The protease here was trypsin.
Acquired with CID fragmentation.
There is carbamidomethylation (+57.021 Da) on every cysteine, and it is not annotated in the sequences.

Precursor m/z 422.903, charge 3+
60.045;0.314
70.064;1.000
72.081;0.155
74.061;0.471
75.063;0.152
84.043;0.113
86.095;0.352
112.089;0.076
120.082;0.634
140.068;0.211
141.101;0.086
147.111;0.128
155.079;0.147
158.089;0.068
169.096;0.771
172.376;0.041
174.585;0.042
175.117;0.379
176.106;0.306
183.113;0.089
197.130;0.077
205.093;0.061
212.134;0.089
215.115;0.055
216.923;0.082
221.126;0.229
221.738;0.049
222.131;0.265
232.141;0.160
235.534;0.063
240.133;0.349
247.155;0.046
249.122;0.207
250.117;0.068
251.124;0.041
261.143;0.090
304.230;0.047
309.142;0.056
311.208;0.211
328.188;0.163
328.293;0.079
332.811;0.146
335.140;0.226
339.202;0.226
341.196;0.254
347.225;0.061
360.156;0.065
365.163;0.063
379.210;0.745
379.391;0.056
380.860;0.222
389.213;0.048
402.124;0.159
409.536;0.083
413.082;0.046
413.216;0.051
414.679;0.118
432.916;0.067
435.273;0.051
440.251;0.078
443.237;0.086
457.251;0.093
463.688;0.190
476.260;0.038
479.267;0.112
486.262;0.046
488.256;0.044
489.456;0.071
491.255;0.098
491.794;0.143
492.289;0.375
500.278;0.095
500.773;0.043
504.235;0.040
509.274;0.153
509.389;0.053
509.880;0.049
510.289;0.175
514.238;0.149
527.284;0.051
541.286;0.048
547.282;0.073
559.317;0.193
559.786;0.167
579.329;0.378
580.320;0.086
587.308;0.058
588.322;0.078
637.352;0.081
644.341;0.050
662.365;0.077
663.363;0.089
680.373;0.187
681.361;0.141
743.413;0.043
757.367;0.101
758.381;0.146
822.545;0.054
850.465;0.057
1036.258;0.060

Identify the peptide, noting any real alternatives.
FTPAAVTSLFGR
ID confidence: 90%

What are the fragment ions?
imm(S) = 60.045 | imm(P) = 70.064 | imm(V) = 72.081 | imm(T) = 74.061 | imm(L/I) = 86.095 | imm(F) = 120.082 | y1 = 175.117 | y2-NH3 = 215.115 | a2 = 221.126 | y2 = 232.141 | internal PAA = 240.133 | b2 = 249.122 | internal PAAV = 339.202 | y3 = 379.210 | internal PAAVT = 440.251 | b5 = 488.256 | y4 = 492.289 | y10-H2O^2 = 500.773 | internal PAAVTS = 527.284 | y5 = 579.329 | b6 = 587.308 | y6-H2O = 662.365 | y6 = 680.373 | y8 = 850.465

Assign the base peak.
mz=70.064; ion=imm(P); description=the immonium ion of proline

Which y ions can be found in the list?
y1, y2, y3, y4, y5, y6 and y8.